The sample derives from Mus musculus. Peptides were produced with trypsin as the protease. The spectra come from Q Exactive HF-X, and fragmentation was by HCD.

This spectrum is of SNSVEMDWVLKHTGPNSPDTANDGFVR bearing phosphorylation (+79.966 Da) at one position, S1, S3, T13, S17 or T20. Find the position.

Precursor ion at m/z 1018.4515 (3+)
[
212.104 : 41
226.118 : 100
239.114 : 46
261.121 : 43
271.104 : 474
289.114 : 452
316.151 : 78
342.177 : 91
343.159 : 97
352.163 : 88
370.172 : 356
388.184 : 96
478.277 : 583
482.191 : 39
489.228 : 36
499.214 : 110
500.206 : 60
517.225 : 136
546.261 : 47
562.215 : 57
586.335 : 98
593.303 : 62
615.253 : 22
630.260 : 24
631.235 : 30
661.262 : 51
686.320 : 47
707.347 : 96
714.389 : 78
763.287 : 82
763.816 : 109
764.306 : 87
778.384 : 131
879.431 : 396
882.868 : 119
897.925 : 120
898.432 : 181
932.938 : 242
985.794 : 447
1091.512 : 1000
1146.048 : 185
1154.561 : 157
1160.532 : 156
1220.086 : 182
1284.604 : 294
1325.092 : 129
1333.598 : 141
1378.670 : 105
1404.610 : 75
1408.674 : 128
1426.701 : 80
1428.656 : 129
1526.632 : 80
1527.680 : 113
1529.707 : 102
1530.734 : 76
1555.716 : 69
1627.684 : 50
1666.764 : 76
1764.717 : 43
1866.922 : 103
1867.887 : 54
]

S17 accounts for y10^2 at 546.261, y8 at 879.431 and y10 at 1091.512, which T20 cannot do. Ion(s) y14^2 at 763.816, b16^2 at 898.432 and y14 at 1526.632: match for S17, no match for T13. The fragment evidence, b3 at 289.114, y20^2 at 1146.048 and y23^2 at 1333.598, agrees with S17 but not with S3. Result: site S17, SNSVEMDWVLKHTGPNS(ph)PDTANDGFVR.

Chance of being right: 0.99
Matched peaks: [(478.28, "y4"), (593.30, "y5"), (707.35, "y6"), (778.38, "y7"), (879.43, "y8"), (1091.51, "y10"), (546.26, "y10^2"), (1526.63, "y14"), (763.82, "y14^2"), (1627.68, "y15"), (1764.72, "y16"), (882.87, "y16^2"), (1146.05, "y20^2"), (1333.60, "y23^2"), (289.11, "b3"), (388.18, "b4"), (517.23, "b5"), (763.29, "b7"), (1426.70, "b12"), (898.43, "b16^2"), (489.23, "y9-NH3^2"), (1160.53, "y11-H3PO4"), (686.32, "y13-H3PO4^2"), (1428.66, "y14-H3PO4"), (1529.71, "y15-H3PO4"), (1666.76, "y16-H3PO4"), (897.93, "y17-H3PO4^2"), (1154.56, "y21-H3PO4^2"), (1220.09, "y22-H3PO4^2"), (1284.60, "y23-H3PO4^2"), (1325.09, "y23-NH3^2"), (271.10, "b3-H2O"), (370.17, "b4-H2O"), (499.21, "b5-H2O"), (500.21, "b5-NH3"), (630.26, "b6-H2O"), (631.24, "b6-NH3"), (1408.67, "b12-H2O"), (932.94, "b17-H3PO4^2"), (261.12, "a3"), (985.79, "precursor-H3PO4^3"), (212.10, "int(PN)"), (239.11, "int(HT)"), (316.15, "int(SVE)")]